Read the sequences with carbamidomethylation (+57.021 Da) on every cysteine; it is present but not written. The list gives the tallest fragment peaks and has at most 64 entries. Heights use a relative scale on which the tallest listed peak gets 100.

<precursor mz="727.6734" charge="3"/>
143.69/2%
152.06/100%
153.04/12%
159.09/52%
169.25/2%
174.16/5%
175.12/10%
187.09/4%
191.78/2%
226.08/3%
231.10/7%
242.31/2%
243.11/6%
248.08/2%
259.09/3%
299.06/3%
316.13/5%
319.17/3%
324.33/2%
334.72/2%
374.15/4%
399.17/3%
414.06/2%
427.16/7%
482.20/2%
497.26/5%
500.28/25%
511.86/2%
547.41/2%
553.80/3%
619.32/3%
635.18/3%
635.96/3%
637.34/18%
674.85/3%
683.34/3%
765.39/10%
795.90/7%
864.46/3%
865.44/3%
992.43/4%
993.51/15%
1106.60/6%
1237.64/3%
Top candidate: EEWEQNQMIEVQHPIDR
Confidence: 0.99
Not ruled out: none found
Molecular formula: C93H141N27O32S; Calculated monoisotopic mass: 2179.9957 Da; Precursor error: +1.2 ppm; Explained intensity: 55%; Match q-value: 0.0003; From protein: Piwi-like protein 1 (prg-1, P90786); Residues: 113-129; Protein's organism: Caenorhabditis elegans; Measured neutral mass: 2179.998 Da; Stretches of unproven order: W3-N6, P14-D16
Assigned peaks: 159.09: immonium W, 175.12: y1, 231.10: a2, 243.11: QN internal, 259.09: b2, 316.13: EW internal, 319.17: y5 2+, 374.15: NQM internal, 427.16: b3-H2O, 497.26: y8 2+, 500.28: y4, 553.80: y9 2+, 619.32: y10 2+, 637.34: y5, 674.85: y11-NH3 2+, 683.34: y11 2+, 765.39: y6, 795.90: y13-NH3 2+, 864.46: y7, 993.51: y8, 1106.60: y9, 1237.64: y10

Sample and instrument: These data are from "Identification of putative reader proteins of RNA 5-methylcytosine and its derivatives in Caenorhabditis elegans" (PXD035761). Taxon: Caenorhabditis elegans. Experimental condition: material: whole worm lysate, RNA bait pulldown; time: gravid adult; medium: NGM plates with E. coli HB101. enzyme=trypsin. What were the spectra measured on? Q Exactive. Where isotope peaks gave a fragment's charge, it was converted to its singly charged m/z.